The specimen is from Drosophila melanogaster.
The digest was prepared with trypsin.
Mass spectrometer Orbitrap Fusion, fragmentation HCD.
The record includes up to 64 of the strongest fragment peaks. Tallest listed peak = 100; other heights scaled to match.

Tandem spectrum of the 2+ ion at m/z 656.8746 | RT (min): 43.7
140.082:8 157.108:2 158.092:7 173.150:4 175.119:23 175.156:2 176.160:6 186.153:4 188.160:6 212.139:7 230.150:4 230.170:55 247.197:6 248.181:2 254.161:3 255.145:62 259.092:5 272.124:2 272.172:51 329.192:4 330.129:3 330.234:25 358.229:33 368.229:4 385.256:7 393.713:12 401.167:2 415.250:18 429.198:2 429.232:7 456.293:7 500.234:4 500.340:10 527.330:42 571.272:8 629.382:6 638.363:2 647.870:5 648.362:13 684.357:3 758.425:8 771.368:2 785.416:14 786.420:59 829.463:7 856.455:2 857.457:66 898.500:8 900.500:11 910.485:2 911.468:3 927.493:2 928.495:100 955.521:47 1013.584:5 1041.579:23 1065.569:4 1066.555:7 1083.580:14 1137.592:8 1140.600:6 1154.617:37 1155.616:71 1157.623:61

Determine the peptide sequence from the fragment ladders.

For precursor m/z 656.8746 and charge 2+: neutral mass 1311.735 Da.

Reading the y ions from the C-terminus, with water plus a proton (19.018) as the start:
y1 175.119: +156.101 = R
y2 272.172: +97.053 = P
y3 385.256: +113.084 = L/I
y4 456.293: +71.037 = A
y5 527.330: +71.037 = A
y7 785.416: +258.086 = possibly E + E
y8 898.500: +113.084 = L/I
y9 955.521: +57.021 = G
Remainder from the last y ion to MH+: 357.22 = Q with the terminal +229.16

The b ions, taken from the N-terminus, build up from a proton (1.007):
b1 358.229: +357.222 = Q with the terminal +229.16
b2 415.250: +57.021 = G
b? 786.420: +371.170 = an open gap
b? 857.457: +71.037 = A
b? 928.495: +71.038 = A
b? 1041.579: +113.084 = L/I
Gap between the last b ion and the whole peptide (MH+, less water): 253.15 = a mass that would fit P + R

These singly charged ions give only part of the sequence: (tmt)-QGL{258.086}AALPR. L stands for leucine or isoleucine, which have the same mass.

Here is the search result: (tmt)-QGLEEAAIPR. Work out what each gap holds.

258.086 Da is EE, whose residues add up to 258.085.
Peptide mass: 1311.735 Da (calculated).

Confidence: near certain
Peaks accounted for:
| m/z | ion |
|---|---|
| 157.108 | y1-H2O |
| 158.092 | y1-NH3 |
| 175.119 | y1 |
| 230.170 | cleaved tag |
| 254.161 | y2-H2O |
| 255.145 | y2-NH3 |
| 259.092 | int(EE) |
| 272.124 | int(EAA) |
| 272.172 | y2 |
| 330.129 | int(EEA) |
| 330.234 | a1 |
| 358.229 | b1 |
| 368.229 | y3-NH3 |
| 385.256 | y3 |
| 401.167 | int(EEAA) |
| 415.250 | b2 |
| 429.198 | int(GLEE) |
| 456.293 | y4 |
| 500.340 | a3 |
| 527.330 | y5 |
| 638.363 | y6-H2O |
| 647.870 | p-H2O^2+ |
| 648.362 | p-NH3^2+ |
| 758.425 | a5 |
| 785.416 | y7 |
| 786.420 | b5 |
| 829.463 | a6 |
| 857.457 | b6 |
| 898.500 | y8 |
| 900.500 | a7 |
| 910.485 | b7-H2O |
| 911.468 | b7-NH3 |
| 928.495 | b7 |
| 955.521 | y9 |
| 1013.584 | a8 |
| 1041.579 | b8 |